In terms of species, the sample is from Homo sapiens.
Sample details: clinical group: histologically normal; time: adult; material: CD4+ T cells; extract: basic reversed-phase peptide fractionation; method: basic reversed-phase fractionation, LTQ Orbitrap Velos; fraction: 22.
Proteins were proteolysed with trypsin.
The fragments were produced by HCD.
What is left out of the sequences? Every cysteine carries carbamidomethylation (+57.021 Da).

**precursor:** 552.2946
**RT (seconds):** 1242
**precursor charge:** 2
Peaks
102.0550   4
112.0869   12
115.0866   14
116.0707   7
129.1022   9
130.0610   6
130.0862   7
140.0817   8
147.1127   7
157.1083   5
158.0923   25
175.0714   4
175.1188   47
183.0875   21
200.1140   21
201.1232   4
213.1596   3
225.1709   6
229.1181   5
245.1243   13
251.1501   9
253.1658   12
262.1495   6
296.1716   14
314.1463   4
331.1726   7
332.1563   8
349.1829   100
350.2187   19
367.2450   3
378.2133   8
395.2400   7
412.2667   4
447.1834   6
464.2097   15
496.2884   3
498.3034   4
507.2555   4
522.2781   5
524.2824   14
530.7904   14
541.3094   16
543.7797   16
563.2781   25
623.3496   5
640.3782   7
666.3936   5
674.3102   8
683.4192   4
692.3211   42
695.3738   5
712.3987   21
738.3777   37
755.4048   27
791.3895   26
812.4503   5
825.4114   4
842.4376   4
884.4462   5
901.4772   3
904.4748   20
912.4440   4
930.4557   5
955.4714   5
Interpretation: [+43.0058]-RLVEVDSSR
Certainty: secure
Calculated mass: 1102.5731 Da
Error: +1.4 ppm
Protein match: Lamin-B2 (LMNB2, Q03252)
Protein positions: 240-248
Precursor neutral mass: 1102.575 Da
Order not shown by the fragments: none
Assigned peaks:
immonium E 102.0550
immonium R-NH3 112.0869
y1-H2O 157.1083
y1-NH3 158.0923
internal-SS 175.0714
y1 175.1188
b1 200.1140
internal-VE-CO 201.1232
internal-LV 213.1596
internal-VE 229.1181
y2-NH3 245.1243
y2 262.1495
b2-NH3 296.1716
y3-H2O 331.1726
y3-NH3 332.1563
y3 349.1829
b3-NH3 395.2400
b3 412.2667
y4-NH3 447.1834
y4 464.2097
b4-NH3 524.2824
b4 541.3094
prec-NH3^2+ 543.7797
y5 563.2781
b5-NH3 623.3496
b5 640.3782
y6-H2O 674.3102
y6 692.3211
b6-NH3 738.3777
b6 755.4048
y7 791.3895
b7-NH3 825.4114
b7 842.4376
y8 904.4748
b8-NH3 912.4440